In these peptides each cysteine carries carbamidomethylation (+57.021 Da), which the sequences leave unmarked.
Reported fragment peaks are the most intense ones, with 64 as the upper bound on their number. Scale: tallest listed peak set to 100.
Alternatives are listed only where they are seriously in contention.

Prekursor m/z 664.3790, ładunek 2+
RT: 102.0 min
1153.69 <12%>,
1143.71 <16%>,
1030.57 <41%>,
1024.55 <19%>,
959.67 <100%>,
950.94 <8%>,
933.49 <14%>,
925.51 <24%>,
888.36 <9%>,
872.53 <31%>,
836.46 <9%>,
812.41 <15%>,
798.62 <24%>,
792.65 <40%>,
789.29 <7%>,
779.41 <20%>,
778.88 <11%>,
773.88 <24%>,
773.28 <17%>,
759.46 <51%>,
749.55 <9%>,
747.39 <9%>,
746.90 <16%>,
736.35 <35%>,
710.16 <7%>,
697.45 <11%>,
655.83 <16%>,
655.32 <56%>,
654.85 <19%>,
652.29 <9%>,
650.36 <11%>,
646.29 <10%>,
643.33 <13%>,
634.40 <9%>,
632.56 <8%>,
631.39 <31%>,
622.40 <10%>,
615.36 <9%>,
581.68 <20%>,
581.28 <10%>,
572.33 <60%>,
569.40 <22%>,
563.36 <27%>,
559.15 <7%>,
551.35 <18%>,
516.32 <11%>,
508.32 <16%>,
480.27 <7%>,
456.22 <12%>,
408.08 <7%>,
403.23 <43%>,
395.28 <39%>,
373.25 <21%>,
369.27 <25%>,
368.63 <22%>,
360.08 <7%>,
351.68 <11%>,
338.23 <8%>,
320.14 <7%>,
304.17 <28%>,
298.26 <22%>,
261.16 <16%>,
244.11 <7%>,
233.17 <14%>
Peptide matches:
- AILASLQDIVER | almost certain, 99%
Modified residues: none
Theoretical neutral mass: 1326.7507 Da
Share of listed intensity explained: 52%
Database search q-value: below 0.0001
Protein's organism: Prymnesium parvum
Neutral mass: 1326.743 Da
Order taken from the database: A1-I2
Interpreted peaks: 298.26 -> b3, 304.17 -> y2, 369.27 -> b4, 403.23 -> y3, 456.22 -> b5, 480.27 -> y8(2+), 516.32 -> y4, 551.35 -> b6-H2O, 569.40 -> b6, 572.33 -> y10(2+), 631.39 -> y5, 632.56 -> y5+i, 655.32 -> precursor-H2O(2+), 697.45 -> b7, 759.46 -> y6, 812.41 -> b8, 872.53 -> y7, 925.51 -> b9, 959.67 -> y8, 1024.55 -> b10, 1030.57 -> y9, 1143.71 -> y10, 1153.69 -> b11

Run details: Material from Prymnesium parvum was analysed. Experimental condition: strain: 12B1; material: lyophilized cell pellet; extract: tryptic peptides (urea/SDS lysate). Protease: trypsin. Instrument: Orbitrap Fusion (fragmentation by CID). Fragment masses are of low resolution, good to about 0.5 m/z.